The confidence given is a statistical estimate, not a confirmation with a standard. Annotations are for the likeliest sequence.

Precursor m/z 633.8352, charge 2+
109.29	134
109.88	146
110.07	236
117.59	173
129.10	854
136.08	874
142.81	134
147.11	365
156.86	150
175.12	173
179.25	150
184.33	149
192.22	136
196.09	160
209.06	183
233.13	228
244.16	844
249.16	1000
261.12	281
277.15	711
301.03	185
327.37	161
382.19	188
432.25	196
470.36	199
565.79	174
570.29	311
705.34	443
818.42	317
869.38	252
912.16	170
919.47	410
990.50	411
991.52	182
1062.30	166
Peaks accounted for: 175.12 = y1 | 432.25 = y3 | 705.34 = y6 | 818.42 = y7 | 919.47 = y8 | 990.50 = y9 | 277.15 = b2 | 249.16 = a2 | 136.08 = imm(Y)
Rank 1: YLATLASDKER, probability 99%
Chemical formula: C55H91N15O19; Precursor error: -4.5 ppm; Intensity explained: 42%; Bonds covered: 6 of 10; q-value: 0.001; Protein: Cytochrome c-552/4 domain-containing protein (NITMOv2_3615, A0A0K2GHB7); Position in protein: 408-418; Organism: Nitrospira moscoviensis; Neutral mass: 1265.656 Da; Order not shown by the fragments: Y1-L2, A6-D8, K9-E10

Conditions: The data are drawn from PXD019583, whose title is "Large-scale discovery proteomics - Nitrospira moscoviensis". Derived from Nitrospira moscoviensis. Proteins were cut into peptides with trypsin. The mass spectrometer used for acquisition was Q Exactive.